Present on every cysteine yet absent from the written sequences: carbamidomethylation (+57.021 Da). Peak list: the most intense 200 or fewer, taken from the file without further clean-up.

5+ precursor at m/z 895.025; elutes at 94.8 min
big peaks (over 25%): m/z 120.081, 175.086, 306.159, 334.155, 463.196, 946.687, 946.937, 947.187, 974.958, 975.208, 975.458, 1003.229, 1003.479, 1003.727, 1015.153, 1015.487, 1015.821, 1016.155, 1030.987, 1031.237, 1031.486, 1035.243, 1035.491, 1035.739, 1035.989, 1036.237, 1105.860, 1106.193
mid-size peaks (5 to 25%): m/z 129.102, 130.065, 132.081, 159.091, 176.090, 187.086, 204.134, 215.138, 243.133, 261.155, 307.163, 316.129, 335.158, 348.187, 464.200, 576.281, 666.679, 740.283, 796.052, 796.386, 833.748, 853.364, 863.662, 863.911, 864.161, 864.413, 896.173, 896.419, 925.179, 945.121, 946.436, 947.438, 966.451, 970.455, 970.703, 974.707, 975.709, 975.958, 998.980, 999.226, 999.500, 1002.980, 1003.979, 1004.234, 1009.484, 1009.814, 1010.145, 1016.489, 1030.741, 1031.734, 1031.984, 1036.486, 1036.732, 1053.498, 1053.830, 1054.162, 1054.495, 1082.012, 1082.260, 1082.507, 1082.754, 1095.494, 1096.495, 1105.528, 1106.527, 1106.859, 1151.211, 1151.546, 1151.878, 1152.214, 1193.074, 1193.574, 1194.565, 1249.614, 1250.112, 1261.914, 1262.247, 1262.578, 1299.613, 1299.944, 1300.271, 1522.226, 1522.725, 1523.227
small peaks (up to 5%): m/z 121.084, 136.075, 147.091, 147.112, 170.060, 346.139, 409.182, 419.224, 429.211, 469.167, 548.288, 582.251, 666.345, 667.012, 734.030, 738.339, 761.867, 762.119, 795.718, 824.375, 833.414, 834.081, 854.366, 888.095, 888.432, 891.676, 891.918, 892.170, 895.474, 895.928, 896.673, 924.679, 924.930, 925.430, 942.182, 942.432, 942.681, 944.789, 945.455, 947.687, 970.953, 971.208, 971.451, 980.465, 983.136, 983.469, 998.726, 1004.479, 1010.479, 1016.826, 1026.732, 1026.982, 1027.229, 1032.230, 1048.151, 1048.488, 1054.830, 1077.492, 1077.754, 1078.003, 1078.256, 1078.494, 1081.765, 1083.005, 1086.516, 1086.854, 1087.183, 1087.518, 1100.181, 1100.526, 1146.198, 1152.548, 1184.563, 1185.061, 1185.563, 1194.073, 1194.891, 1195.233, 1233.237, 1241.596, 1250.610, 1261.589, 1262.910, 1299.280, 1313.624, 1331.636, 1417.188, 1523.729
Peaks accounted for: 120.081: imm F, 121.084: imm F 13C, 129.102: y1-H2O, 136.075: imm Y, 147.112: y1, 159.091: imm W, 204.134: y2, 261.155: y3, 306.159: a2, 307.163: a2 13C, 334.155: b2, 335.158: b2 13C, 348.187: y4, 409.182: int HGVD, 419.224: y5, 429.211: int WEI, 463.196: b3, 464.200: b3 13C, 469.167: int SDEH, 548.288: a4, 576.281: b4, 666.345: y17³⁺, 666.679: y17³⁺ 13C, 667.012: y17³⁺ 13C2, 795.718: y21³⁺, 796.052: y21³⁺ 13C, 796.386: y21³⁺ 13C2, 833.414: y22³⁺, 833.748: y22³⁺ 13C, 834.081: y22³⁺ 13C2, 944.789: y25³⁺, 945.121: y25³⁺ 13C, 945.455: y25³⁺ 13C2, 1015.153: y27³⁺, 1015.487: y27³⁺ 13C, 1015.821: y27³⁺ 13C2, 1016.155: y27³⁺ 13C3, 1053.498: y28³⁺, 1053.830: y28³⁺ 13C, 1054.162: y28³⁺ 13C2, 1054.495: y28³⁺ 13C3, 1086.516: y29³⁺, 1086.854: y29³⁺ 13C, 1087.183: y29³⁺ 13C2, 1087.518: y29³⁺ 13C3, 1105.528: y30³⁺, 1105.860: y30³⁺ 13C, 1106.193: y30³⁺ 13C2, 1106.527: y30³⁺ 13C3, 1151.211: y31³⁺, 1151.546: y31³⁺ 13C, 1151.878: y31³⁺ 13C2, 1152.214: y31³⁺ 13C3, 1184.563: y21-NH3²⁺, 1185.061: y21-NH3²⁺ 13C, 1185.563: y21-NH3²⁺ 13C2, 1193.074: y21²⁺, 1193.574: y21²⁺ 13C, 1194.073: y21²⁺ 13C2, 1194.565: y21²⁺ 13C3, 1249.614: y22²⁺, 1250.112: y22²⁺ 13C, 1250.610: y22²⁺ 13C2, 1261.589: y34³⁺, 1261.914: y34³⁺ 13C, 1262.247: y34³⁺ 13C2, 1262.578: y34³⁺ 13C3, 1299.280: y35³⁺, 1299.613: y35³⁺ 13C, 1299.944: y35³⁺ 13C2, 1300.271: y35³⁺ 13C3, 1313.624: b11, 1522.226: y27²⁺, 1522.725: y27²⁺ 13C, 1523.227: y27²⁺ 13C2, 1523.729: y27²⁺ 13C3
Peptide candidates:
1. FWEIISDEHGVDPNGNYIGESDLQRERINVYYNEASGGK (0.90)
Modified residues: none; Elemental formula: C196H288N54O67; Backbone bonds with an ion: 18 of 38; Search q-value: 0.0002; Source protein: Tubulin beta chain (LOC113508948, A0A7E5X5Y1); Location: 20-58; Organism: Trichoplusia ni; Observed mass: 4470.089 Da; Residues the ladder does not order: F1-W2, S6-E8, P13-N14, G15-Y17, G19-D22, L23-E34

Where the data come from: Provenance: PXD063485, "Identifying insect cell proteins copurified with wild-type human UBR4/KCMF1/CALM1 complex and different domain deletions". Sample from Trichoplusia ni. Recorded for this sample: strain: High Five cells; material: purified recombinant human UBR4/KCMF1/CALM1 complex with copurified insect proteins; extract: HisTrap affinity and size-exclusion purification. The proteins underwent trypsin digestion. Fragmentation by HCD; spectra measured on Orbitrap Exploris 480.